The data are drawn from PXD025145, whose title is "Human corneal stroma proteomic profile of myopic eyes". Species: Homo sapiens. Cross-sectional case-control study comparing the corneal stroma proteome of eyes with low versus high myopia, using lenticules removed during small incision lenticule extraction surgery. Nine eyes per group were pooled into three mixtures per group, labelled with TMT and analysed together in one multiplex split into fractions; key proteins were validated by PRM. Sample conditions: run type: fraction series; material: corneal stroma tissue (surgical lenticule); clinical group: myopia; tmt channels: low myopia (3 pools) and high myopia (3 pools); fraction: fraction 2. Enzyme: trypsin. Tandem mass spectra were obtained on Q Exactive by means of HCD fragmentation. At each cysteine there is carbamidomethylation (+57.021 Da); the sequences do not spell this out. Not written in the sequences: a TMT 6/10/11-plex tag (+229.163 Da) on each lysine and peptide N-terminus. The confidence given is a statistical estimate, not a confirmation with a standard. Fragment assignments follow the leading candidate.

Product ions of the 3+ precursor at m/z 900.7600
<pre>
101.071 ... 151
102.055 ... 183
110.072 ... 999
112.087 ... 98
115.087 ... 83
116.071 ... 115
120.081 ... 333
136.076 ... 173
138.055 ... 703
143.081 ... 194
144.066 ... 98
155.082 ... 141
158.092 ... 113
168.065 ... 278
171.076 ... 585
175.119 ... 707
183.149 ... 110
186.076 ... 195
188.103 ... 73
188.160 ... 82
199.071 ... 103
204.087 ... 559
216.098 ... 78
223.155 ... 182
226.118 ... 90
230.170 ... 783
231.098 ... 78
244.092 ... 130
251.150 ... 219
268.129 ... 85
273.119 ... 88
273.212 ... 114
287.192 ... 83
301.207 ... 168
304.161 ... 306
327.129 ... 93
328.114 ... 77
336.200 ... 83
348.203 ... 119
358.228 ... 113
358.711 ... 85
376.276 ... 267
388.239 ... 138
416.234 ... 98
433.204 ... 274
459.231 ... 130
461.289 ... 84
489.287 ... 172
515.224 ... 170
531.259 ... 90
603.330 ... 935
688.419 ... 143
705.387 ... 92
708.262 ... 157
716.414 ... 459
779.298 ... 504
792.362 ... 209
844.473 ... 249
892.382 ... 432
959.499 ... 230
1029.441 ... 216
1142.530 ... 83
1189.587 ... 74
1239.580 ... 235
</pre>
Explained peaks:
175.119: y1
304.161: y2
433.204: y3
708.262: y5
779.298: y6
892.382: y7
1029.441: y8
515.224: y8²⁺
1142.530: y9
1239.580: y10
301.207: b1
388.239: b2
489.287: b3
603.330: b4
716.414: b5
844.473: b6
959.499: b7
1189.587: b9
158.092: y1-NH3
273.212: a1
461.289: a3
688.419: a5
188.103: int. TN-CO
216.098: int. TN
223.155: int. LH-CO
231.098: int. TE
244.092: int. QD
251.150: int. LH
273.119: int. GNT
348.203: int. PLH
101.071: immonium Q
102.055: immonium E
110.072: immonium H
112.087: immonium R-NH3
230.170: tag ion
Candidates, best first:
* ASTNIQDTEGNTPLHLACDEER, probability 0.99
Modified residues: only the fixed ones
Calculated mass: 2699.2660 Da
Precursor error: -2.9 ppm
Intensity explained: 63%
Protein match: 26S proteasome non-ATPase regulatory subunit 10 (PSMD10, O75832)
Position in protein: 163-184
Protein's organism: Homo sapiens
Measured neutral mass: 2699.258 Da
Order not shown by the fragments: T8-E9, G10-T12, C18-D19